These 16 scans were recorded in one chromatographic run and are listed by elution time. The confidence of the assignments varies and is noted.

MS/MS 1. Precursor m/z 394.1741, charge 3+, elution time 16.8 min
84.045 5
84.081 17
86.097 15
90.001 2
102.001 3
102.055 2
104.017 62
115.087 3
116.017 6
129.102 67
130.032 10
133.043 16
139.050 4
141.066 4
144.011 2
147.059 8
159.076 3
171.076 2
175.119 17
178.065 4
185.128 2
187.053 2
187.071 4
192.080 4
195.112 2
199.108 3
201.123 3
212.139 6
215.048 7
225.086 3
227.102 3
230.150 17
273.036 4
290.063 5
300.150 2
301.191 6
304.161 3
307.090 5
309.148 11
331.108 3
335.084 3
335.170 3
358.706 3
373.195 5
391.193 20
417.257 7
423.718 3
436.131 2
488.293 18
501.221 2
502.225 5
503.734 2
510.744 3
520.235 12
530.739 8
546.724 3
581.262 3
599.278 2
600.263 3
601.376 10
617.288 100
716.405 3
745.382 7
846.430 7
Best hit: C[Propionamide]C[Carbamidomethyl]TKPESER
Certainty: 0.90
Lower-ranked matches: none
Chemical formula: C45H77N15O18S2
Calculated monoisotopic mass: 1179.5012 Da
Backbone bonds with an ion: 8 of 8
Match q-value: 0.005
Source protein: Albumin (ALB, P02769)
Order taken from the database: none
Interpreted peaks:
imm. E-H2O: 84.045
imm. K-NH3: 84.081
imm. E: 102.055
imm. C(cam): 133.043
a1: 147.059
y1: 175.119
y2: 304.161
a2: 307.090
y5^2: 309.148
b2: 335.084
y6^2: 373.195
y3: 391.193
y7^2: 423.718
b3: 436.131
y4-H2O: 502.225
y8^2: 503.734
y4: 520.235
y5-H2O: 599.278
y5-NH3: 600.263
y5: 617.288
y6: 745.382
y7: 846.430

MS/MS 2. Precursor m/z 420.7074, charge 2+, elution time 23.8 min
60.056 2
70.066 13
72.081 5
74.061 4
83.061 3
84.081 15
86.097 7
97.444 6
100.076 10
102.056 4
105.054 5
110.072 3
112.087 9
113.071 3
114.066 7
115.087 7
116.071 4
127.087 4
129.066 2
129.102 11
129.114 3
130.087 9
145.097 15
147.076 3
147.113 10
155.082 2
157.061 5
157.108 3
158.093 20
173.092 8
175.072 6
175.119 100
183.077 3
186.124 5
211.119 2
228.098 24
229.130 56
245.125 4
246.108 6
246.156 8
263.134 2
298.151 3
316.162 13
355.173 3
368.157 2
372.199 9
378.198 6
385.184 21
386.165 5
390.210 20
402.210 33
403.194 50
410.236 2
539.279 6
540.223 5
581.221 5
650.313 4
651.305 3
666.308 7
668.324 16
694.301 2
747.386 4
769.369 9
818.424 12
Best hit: ATEEQLK + a sodium ion in place of a proton (+21.982 Da) (site open)
Certainty: 0.90
Lower-ranked matches: none
Interpreted peaks:
imm. T: 74.061
imm. K-NH3: 84.081
imm. L/I: 86.097
imm. E: 102.056
y1-H2O: 129.102
y1-NH3: 130.087
a2: 145.097
y1: 147.113
b2-H2O: 155.082
b2: 173.092
y6^2: 385.184
y4: 539.279
b5: 581.221
y5-H2O: 650.313
a6: 666.308
y5: 668.324
b6: 694.301
y6: 769.369

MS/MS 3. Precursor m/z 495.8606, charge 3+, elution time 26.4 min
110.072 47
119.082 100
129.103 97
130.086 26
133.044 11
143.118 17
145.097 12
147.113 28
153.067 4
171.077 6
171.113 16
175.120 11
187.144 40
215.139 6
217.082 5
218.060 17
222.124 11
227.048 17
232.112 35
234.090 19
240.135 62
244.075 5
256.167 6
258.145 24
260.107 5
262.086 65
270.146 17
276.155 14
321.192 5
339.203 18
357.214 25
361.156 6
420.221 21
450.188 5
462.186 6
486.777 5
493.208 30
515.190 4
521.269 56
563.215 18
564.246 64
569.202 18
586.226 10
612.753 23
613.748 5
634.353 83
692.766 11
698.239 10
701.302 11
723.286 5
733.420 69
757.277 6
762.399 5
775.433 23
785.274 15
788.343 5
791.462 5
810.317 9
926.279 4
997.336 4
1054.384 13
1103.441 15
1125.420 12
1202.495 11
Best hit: TC[Carbamidomethyl]VADESHAGC[Carbamidomethyl]EK, carrying a sodium ion in place of a proton (+21.982 Da) at an undetermined site
Certainty: 0.90
Lower-ranked matches: none
Source protein: Albumin (ALB, P02769)
Interpreted peaks:
imm. H: 110.072
y1-H2O: 129.103
y1-NH3: 130.086
imm. C(cam): 133.044
y1: 147.113
a2: 234.090
b2-H2O: 244.075
y2-H2O: 258.145
b2: 262.086
y2: 276.155
b3: 361.156
y4: 493.208
y10^2: 563.215
y5: 564.246
y11^2: 612.753
y12^2: 692.766
b6: 698.239
y6: 701.302
a7: 757.277
b7: 785.274
y7: 788.343
y9: 1054.384
y10: 1125.420

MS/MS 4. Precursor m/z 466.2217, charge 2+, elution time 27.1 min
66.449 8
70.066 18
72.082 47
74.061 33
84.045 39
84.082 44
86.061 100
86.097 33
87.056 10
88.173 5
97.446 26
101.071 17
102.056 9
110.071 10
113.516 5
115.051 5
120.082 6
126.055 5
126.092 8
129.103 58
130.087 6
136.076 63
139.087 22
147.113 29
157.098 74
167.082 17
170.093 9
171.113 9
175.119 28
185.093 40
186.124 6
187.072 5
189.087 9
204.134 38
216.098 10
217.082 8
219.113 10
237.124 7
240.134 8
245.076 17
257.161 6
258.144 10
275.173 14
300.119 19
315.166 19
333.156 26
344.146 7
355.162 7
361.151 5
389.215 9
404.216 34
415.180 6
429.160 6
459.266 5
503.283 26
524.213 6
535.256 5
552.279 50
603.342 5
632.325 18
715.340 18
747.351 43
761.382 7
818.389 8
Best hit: [Acetyl]-AADEVAEGK
Certainty: 0.80
Lower-ranked matches: none
Interpreted peaks:
imm. V: 72.082
imm. E-H2O: 84.045
imm. K-NH3: 84.082
a1: 86.061
imm. E: 102.056
y1-H2O: 129.103
y1-NH3: 130.087
y1: 147.113
a2: 157.098
b2-H2O: 167.082
int. VA: 171.113
b2: 185.093
y2-H2O: 186.124
int. AD: 187.072
y2: 204.134
int. DE-CO: 217.082
int. DE: 245.076
b3: 300.119
y3-H2O: 315.166
int. DEV: 344.146
y4: 404.216
int. ADEV: 415.180
b4: 429.160
y5: 503.283
y6: 632.325
y7: 747.351
y8: 818.389

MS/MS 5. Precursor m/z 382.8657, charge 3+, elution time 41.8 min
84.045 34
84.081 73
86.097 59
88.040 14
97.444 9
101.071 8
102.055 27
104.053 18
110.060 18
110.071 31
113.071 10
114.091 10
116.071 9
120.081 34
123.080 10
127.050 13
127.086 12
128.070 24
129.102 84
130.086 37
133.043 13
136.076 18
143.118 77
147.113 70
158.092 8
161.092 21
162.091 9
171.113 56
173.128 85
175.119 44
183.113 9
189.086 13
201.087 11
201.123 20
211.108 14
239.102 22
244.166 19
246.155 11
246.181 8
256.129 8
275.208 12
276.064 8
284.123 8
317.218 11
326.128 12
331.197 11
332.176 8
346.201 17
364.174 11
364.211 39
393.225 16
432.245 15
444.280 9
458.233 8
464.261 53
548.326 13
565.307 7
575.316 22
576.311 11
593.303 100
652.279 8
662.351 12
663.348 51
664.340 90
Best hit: [Delta:H(2)C(2)]-QETVDC[Carbamidomethyl]LKK
Certainty: 0.85
Lower-ranked matches: none
Calculated monoisotopic mass: 1145.5751 Da
Backbone bonds with an ion: 5 of 8
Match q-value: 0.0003
Order taken from the database: Q1-E2, T3-V4, C6-L7
Interpreted peaks:
imm. E-H2O: 84.045
imm. K-NH3: 84.081
imm. L/I: 86.097
imm. D: 88.040
imm. Q: 101.071
imm. E: 102.055
a1: 127.086
y1-H2O: 129.102
y1-NH3: 130.086
imm. C(cam): 133.043
y1: 147.113
a2: 256.129
y2: 275.208
b2: 284.123
y5^2: 332.176
y4: 548.326
y5: 663.348

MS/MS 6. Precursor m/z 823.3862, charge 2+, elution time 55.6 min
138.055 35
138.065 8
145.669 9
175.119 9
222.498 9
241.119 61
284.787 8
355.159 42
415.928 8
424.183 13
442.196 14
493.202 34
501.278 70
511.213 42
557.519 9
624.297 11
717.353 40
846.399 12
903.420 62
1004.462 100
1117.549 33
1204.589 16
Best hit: [Delta:H(2)C(2)]-VDNSSLTGESEPQTR
Certainty: 0.90
Lower-ranked matches: none
Calculated monoisotopic mass: 1644.7591 Da
Backbone bonds with an ion: 10 of 14
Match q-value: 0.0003
Order taken from the database: V1-D2, S10-E11, P12-T14
Interpreted peaks:
y1: 175.119
b2: 241.119
b3: 355.159
b4-H2O: 424.183
b4: 442.196
y4: 501.278
b5-H2O: 511.213
b6-H2O: 624.297
y6: 717.353
y7: 846.399
y8: 903.420
y9: 1004.462
y10: 1117.549
y11: 1204.589

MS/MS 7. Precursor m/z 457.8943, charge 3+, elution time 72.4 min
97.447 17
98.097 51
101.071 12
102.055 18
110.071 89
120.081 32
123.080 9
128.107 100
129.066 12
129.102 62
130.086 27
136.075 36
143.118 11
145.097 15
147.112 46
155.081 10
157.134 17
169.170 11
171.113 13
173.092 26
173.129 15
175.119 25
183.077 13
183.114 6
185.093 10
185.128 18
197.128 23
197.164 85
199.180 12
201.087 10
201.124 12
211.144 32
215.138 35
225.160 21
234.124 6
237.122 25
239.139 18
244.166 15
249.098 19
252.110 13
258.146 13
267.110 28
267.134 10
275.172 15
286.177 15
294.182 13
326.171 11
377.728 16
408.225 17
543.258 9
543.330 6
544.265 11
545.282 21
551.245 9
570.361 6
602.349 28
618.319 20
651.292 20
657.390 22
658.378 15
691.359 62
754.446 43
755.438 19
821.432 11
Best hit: [Acetyl]-LEHEYIHNFK
Certainty: 0.80
Lower-ranked matches: none
Interpreted peaks:
imm. E: 102.055
imm. H: 110.071
imm. F: 120.081
a1: 128.107
y1-H2O: 129.102
y1-NH3: 130.086
imm. Y: 136.075
y1: 147.112
b2-H2O: 267.134
y2: 294.182
y3: 408.225
int. HEYI: 543.258
y8^2: 544.265
y4: 545.282
b4: 551.245
y5: 658.378
y6: 821.432

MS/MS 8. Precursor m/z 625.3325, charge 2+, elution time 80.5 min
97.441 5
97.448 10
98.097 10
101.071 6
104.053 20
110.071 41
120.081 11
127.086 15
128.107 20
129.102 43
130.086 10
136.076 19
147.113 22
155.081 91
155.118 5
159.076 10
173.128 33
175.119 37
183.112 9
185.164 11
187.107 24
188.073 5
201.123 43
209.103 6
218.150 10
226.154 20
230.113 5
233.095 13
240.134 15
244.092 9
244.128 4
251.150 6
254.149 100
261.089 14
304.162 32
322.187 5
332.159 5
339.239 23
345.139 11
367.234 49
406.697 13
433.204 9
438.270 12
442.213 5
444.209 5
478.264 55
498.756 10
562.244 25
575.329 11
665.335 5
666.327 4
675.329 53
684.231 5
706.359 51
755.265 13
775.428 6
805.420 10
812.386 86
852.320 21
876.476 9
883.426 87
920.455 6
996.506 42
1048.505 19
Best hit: [Delta:H(2)C(2)]-AGVLAHLEEER
Certainty: 0.90
Lower-ranked matches: none
Calculated monoisotopic mass: 1248.6462 Da
Backbone bonds with an ion: 9 of 10
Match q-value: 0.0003
Order taken from the database: A1-G2
Interpreted peaks:
imm. H: 110.071
a2: 127.086
b2: 155.081
y1: 175.119
int. AH: 209.103
a3: 226.154
int. HL: 251.150
b3: 254.149
y2: 304.162
int. LAH: 322.187
a4: 339.239
b4: 367.234
y6^2: 406.697
y3: 433.204
b5: 438.270
y7^2: 442.213
y8^2: 498.756
y4: 562.244
b6: 575.329
y5: 675.329
y6: 812.386
y7: 883.426
y8: 996.506

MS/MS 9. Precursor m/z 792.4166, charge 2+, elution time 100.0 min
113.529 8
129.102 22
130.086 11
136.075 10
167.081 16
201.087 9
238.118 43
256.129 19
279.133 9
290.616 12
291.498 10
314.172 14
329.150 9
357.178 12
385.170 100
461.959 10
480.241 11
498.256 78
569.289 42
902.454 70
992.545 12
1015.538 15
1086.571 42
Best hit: [Delta:H(2)C(2)]-ASAELALGENNEVLK
Certainty: 0.40
Lower-ranked matches: none
Interpreted peaks:
y1-H2O: 129.102
y1-NH3: 130.086
b2-H2O: 167.081
int. AE: 201.087
b3-H2O: 238.118
b3: 256.129
int. AEL: 314.172
a4: 357.178
b4: 385.170
b5-H2O: 480.241
b5: 498.256
b6: 569.289
y8: 902.454
y9: 1015.538
y10: 1086.571

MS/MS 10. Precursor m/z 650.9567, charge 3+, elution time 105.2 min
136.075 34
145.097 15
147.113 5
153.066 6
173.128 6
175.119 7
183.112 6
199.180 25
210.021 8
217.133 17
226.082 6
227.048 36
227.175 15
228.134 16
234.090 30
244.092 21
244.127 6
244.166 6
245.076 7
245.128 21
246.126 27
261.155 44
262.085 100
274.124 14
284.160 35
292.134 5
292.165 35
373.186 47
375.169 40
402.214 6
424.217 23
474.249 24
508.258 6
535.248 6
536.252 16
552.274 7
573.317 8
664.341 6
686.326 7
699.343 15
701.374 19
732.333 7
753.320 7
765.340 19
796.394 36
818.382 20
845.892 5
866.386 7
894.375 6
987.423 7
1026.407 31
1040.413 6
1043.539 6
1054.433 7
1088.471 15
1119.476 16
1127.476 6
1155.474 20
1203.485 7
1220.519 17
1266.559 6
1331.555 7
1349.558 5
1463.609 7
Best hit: TC[Carbamidomethyl]LLNETGDEPFQYKN and a sodium ion in place of a proton (+21.982 Da), position not fixed by the fragments
Certainty: 0.90
Lower-ranked matches: none
Interpreted peaks:
imm. Y: 136.075
int. LL-CO: 199.180
int. PF-CO: 217.133
int. NE-H2O: 226.082
int. LL: 227.175
int. LN: 228.134
a2: 234.090
int. NE: 244.092
y2-NH3: 244.127
int. PF: 245.128
int. C[Carbamidomethyl]L-CO: 246.126
y2: 261.155
b2: 262.085
int. C[Carbamidomethyl]L: 274.124
int. YK: 292.165
int. PFQ: 373.186
b3: 375.169
y3: 424.217
y4-NH3: 535.248
int. PFQY: 536.252
y4: 552.274
int. PFQYK: 664.341
y5: 699.343
y6: 796.394
y9: 1119.476
y10-NH3: 1203.485
y10: 1220.519
y11-H2O: 1331.555
y11: 1349.558
y12: 1463.609

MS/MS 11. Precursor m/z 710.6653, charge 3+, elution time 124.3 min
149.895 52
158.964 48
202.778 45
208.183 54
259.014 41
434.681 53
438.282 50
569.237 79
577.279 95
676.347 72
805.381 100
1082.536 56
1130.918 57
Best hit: C[Carbamidomethyl]PDPVPM[Oxidation]EPSVVEVIC[Carbamidomethyl]ER isolated at M+1
Certainty: 0.50
Lower-ranked matches: none
Interpreted peaks:
b5: 569.237
y4: 577.279
y5: 676.347
y6: 805.381

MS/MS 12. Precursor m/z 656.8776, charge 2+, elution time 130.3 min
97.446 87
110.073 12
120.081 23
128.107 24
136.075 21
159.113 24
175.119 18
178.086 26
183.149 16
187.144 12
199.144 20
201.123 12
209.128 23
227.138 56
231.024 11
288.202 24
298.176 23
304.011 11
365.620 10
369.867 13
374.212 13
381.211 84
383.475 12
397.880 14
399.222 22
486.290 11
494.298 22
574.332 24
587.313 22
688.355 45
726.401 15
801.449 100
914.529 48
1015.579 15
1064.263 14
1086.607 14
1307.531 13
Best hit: [Acetyl]-IAATILTSPDLR
Certainty: 0.85
Lower-ranked matches: none
Chemical formula: C58H101N15O19
Calculated monoisotopic mass: 1311.7398 Da
Backbone bonds with an ion: 8 of 11
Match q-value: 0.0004
Source protein: Aspartate aminotransferase, mitochondrial (Got2, P05202)
Order taken from the database: I1-A2, S8-D10
Interpreted peaks:
a1: 128.107
y1: 175.119
a2: 199.144
b2-H2O: 209.128
b2: 227.138
y2: 288.202
b3: 298.176
b4-H2O: 381.211
b4: 399.222
b5-H2O: 494.298
y5: 587.313
y6: 688.355
y7: 801.449
y8: 914.529
y9: 1015.579
y10: 1086.607

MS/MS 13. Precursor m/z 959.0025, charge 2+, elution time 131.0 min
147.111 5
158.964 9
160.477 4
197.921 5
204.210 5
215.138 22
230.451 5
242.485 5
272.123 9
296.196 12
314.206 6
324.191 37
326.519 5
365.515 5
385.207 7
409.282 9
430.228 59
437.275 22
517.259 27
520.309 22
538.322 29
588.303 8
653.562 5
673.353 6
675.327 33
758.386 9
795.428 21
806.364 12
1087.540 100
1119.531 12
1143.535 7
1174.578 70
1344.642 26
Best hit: GQIVLTQSPALMSASPGEK isolated at M+3
Certainty: 0.40
Lower-ranked matches: GQ[Deamidated]IVLTQSPALMSASPGEK isolated at M+2 - 0.30; GQIVLTQSPAIMSASPGEK isolated at M+3 - 0.10; GQIVLTQ[Deamidated]SPALMSASPGEK isolated at M+2 - 0.10
Interpreted peaks for the leading candidate:
y1: 147.111
int. LT: 215.138
int. VLT-H2O: 296.196
int. VLT: 314.206
y4: 430.228
y5: 517.259
y6: 588.303
y7: 675.327
y8: 806.364
y11: 1087.540
y12: 1174.578

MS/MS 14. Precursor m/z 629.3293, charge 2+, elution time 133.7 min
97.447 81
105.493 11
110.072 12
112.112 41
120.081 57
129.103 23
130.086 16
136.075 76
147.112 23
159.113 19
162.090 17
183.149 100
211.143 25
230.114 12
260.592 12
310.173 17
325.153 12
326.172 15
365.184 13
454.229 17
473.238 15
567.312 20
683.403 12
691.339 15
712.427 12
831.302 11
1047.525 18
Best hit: [Delta:H(2)C(2)]-LADQIFAYYK
Certainty: 0.90
Lower-ranked matches: none
Calculated monoisotopic mass: 1256.6441 Da
Backbone bonds with an ion: 7 of 9
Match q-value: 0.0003
Order taken from the database: L1-A2, F6-A7
Interpreted peaks:
a1: 112.112
imm. F: 120.081
y1-H2O: 129.103
y1-NH3: 130.086
imm. Y: 136.075
y1: 147.112
a2: 183.149
b2: 211.143
y2: 310.173
b3: 326.172
b4: 454.229
y3: 473.238
b5: 567.312
y5: 691.339

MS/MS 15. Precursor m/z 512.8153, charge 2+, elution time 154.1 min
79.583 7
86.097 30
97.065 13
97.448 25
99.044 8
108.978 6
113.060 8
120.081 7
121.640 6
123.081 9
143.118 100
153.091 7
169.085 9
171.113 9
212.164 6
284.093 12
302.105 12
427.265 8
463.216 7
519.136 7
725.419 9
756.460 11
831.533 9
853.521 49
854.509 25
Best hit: unknown

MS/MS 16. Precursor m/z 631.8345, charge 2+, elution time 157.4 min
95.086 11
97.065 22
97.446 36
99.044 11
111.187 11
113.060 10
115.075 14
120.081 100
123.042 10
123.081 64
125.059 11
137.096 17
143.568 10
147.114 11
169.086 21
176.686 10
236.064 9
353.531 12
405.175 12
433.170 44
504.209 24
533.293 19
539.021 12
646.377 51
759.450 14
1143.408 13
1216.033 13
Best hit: M[Oxidation]DQLLLEKQ[Deamidated]K
Certainty: 0.60
Lower-ranked matches: none
Interpreted peaks:
y1: 147.114
b4: 504.209
y4: 533.293
y5: 646.377
y6: 759.450

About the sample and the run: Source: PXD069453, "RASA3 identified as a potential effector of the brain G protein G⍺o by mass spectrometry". Taxonomy: Mus musculus. Digested with trypsin. Fragmentation by HCD; spectra measured on Q Exactive Plus.